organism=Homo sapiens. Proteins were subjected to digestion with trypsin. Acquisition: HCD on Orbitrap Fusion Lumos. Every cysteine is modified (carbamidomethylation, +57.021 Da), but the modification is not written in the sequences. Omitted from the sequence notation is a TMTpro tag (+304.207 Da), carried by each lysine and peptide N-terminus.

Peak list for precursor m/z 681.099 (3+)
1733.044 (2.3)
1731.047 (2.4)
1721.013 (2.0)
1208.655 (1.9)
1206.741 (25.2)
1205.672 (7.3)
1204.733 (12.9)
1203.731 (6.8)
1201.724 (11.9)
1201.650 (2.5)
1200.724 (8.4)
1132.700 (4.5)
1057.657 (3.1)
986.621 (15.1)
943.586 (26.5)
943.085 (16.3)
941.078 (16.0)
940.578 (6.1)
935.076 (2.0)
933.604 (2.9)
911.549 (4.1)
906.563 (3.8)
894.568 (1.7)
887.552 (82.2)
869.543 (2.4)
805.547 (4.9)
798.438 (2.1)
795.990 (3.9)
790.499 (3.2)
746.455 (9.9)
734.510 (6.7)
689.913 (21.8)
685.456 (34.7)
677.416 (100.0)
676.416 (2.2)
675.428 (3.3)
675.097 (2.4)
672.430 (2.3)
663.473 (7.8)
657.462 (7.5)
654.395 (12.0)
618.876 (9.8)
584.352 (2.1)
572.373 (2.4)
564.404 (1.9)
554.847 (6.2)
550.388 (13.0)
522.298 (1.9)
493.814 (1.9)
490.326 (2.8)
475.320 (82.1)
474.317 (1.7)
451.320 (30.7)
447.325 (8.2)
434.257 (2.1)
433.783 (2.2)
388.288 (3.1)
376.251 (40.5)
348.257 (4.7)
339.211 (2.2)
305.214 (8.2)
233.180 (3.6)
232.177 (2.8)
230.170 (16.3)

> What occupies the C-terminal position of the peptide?
Lysine, written K.

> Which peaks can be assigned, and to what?
451.320 -> y1, 689.913 -> b7++, 550.388 -> y2, 654.395 -> b6++, 746.455 -> b8++, 618.876 -> b5++, 305.214 -> cleaved tag, 663.473 -> y3, 734.510 -> y4, 554.847 -> b4++, 805.547 -> y5, 795.990 -> b9++, 675.428 -> p-NH3+++, 933.604 -> y6, 490.326 -> b3++, 675.097 -> p-H2O+++, 433.783 -> b2++, 434.257 -> b1

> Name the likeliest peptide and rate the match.
EKLEQAAIVK
Chance of being right: 0.99